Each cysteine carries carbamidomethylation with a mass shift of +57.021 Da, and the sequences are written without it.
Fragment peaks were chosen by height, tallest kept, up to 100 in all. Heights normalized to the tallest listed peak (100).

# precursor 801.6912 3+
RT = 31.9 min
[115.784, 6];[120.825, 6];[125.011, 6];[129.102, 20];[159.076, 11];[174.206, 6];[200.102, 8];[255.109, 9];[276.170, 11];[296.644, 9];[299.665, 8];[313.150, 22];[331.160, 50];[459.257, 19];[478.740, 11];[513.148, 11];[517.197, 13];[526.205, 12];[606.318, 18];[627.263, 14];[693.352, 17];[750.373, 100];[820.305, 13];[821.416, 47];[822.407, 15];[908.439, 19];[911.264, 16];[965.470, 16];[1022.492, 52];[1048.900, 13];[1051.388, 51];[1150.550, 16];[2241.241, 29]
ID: SSGGGSSGSSSGSSIAQGGSAGSFKPGTG
Reliability: strong
Modifications: none; Precursor error: -2.7 ppm; Intensity explained: 70%; Source protein: Corneodesmosin (CDSN, Q15517); Species: Homo sapiens; Observed mass: 2402.052 Da; Order not fixed by the main ion series: S1-A16, P26-G29
Peak identities: 750.373 -> y8+; 1022.492 -> y12+; 1051.388 -> b14-H2O+; 331.160 -> y4+; 821.416 -> y9+; 313.150 -> y4-H2O+; 908.439 -> y10+; 459.257 -> y5+; 606.318 -> y6+; 693.352 -> y7+; 1150.550 -> y13+; 965.470 -> y11+; 820.305 -> b11-H2O+; 159.076 -> y2-H2O+; 276.170 -> int FK; 200.102 -> int AQ

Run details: Sample origin: Homo sapiens. Fragment ions were generated by HCD.